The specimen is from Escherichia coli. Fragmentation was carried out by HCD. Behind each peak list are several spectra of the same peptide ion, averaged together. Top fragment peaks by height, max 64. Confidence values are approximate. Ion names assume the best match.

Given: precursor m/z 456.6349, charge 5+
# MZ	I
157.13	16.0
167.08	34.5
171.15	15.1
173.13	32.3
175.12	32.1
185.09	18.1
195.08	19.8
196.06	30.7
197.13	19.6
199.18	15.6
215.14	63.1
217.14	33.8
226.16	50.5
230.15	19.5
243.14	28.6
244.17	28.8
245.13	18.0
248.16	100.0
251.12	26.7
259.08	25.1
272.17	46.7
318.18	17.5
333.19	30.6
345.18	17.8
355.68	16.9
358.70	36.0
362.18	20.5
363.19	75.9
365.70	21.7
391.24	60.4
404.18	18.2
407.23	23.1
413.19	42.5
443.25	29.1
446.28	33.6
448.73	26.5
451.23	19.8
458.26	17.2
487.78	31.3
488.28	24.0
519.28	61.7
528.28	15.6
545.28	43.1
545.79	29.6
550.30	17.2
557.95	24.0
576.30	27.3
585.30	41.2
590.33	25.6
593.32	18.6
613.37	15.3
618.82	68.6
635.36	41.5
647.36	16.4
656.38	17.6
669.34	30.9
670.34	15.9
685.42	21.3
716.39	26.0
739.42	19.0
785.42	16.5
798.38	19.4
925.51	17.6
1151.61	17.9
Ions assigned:
248.16 y2
363.19 y3
215.14 a2
519.28 y5
585.30 b9 2+
333.19 b5-H2O 2+
243.14 b2
576.30 b9-H2O 2+
590.33 y6
362.18 b3-H2O
230.15 y2-H2O
1151.61 b9-H2O
345.18 y3-H2O
Proposed peptide: EIHFRPELFKYNDAGVDTK
Estimated probability: 90%
Calculated mass: 2278.1382 Da
Share of listed intensity explained: 28%
Residues whose order the peaks leave open: E1-I2, H3-F9, K10-D13, G15-V16, T18-K19